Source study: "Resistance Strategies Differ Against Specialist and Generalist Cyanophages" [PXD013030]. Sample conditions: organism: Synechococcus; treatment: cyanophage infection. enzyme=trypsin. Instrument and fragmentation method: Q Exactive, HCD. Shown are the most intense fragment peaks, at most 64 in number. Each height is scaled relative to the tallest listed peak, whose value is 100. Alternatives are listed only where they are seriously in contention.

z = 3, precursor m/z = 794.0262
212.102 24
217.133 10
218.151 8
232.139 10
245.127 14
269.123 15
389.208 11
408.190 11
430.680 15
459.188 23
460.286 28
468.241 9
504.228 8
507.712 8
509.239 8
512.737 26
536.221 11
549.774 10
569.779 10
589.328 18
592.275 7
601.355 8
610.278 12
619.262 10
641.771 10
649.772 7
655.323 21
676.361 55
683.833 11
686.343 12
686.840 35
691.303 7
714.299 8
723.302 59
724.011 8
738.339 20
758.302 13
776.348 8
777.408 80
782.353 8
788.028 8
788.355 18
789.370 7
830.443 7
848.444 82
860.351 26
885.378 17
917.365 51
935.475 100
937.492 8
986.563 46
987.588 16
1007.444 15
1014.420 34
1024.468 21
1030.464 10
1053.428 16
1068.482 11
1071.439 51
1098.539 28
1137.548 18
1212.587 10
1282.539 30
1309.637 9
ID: FPYTTQM[+15.9949]EGPNYSATSEGK[+57.0215]AK
Chance of being right: 55%
Other candidates: PFYTTQM[+15.9949]EGPNYSATSEGK[+57.0215]AK 15%
Fragment ions for the first candidate:
212.10  int(PN)
217.13  a2
218.15  y2
245.13  b2
269.12  int(GPN)
389.21  y7^2+
408.19  b3
460.29  y4
468.24  y9^2+
509.24  b4
549.77  y10^2+
589.33  y5
592.28  b5-H2O
610.28  b5
655.32  y12^2+
676.36  y6
683.83  y13^2+
738.34  b6
777.41  y7
788.03  precursor-H2O^3+
788.36  precursor-NH3^3+
830.44  y8-H2O
848.44  y8
885.38  b7
935.48  y9
1007.44  b9-CH4SO
1014.42  b8
1053.43  b9-H2O
1068.48  y19^2+
1071.44  b9
1098.54  y10
1212.59  y11
1282.54  b11
1309.64  y12